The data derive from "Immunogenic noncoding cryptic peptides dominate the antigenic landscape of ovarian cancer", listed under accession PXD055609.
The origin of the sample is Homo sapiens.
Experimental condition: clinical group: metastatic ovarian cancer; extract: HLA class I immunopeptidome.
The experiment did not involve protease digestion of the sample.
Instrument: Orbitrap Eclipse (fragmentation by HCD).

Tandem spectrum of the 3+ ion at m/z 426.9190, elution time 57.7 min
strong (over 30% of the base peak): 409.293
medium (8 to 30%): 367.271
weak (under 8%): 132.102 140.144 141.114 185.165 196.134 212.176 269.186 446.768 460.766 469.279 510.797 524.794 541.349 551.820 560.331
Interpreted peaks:
132.10	y1 +L
460.77	b7^2
524.79	b8^2 +Q
Best candidate: QPRRWPVQVL
Posterior probability: 0.90
Other possibilities: none
PTMs: none | Elemental formula: C59H95N19O13 | Bonds covered: 3 of 9 | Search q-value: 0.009 | Precursor neutral mass: 1277.735 Da